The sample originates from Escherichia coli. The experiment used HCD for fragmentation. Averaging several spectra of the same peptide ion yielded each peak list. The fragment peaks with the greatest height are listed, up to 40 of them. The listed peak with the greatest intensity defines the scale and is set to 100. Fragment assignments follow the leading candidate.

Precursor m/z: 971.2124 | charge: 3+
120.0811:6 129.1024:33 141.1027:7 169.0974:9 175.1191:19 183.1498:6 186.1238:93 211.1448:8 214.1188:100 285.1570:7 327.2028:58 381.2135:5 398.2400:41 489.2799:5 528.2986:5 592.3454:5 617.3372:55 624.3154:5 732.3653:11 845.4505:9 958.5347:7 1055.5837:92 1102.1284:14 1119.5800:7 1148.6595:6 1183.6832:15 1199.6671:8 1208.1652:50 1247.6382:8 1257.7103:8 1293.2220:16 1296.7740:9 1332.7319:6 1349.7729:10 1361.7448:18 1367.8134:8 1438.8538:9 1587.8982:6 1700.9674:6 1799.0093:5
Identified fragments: 175.1191: y1 +R | 489.2799: y5 | 617.3372: y6 +Q | 732.3653: y7 +D | 845.4505: y8 +I | 958.5347: y9 +L | 1055.5837: y10 +P | 528.2986: y10 2+ | 1183.6832: y11 +K | 592.3454: y11 2+ | 1296.7740: y12 +L | 1367.8134: y13 +A | 1438.8538: y14 +A | 1208.1652: y23 2+ | 1257.7103: y24 2+ +V | 1293.2220: y25 2+ +A | 1349.7729: y26 2+ +I | 214.1188: b2 +NV | 327.2028: b3 +I | 398.2400: b4 +A | 1119.5800: b11 | 1247.6382: b12 +Q | 1199.6671: y23-NH3 2+ | 381.2135: b4-NH3 | 186.1238: a2 | 183.1498: internal-PL-CO | 211.1448: internal-PL
Likeliest peptide: NVIAVPDSLTSQLLAALKPLIDQGGLSR, carrying a sodium ion in place of a proton (+21.982 Da) at an undetermined site, probability 99%
Protein match: USG-1 protein (usg, P08390)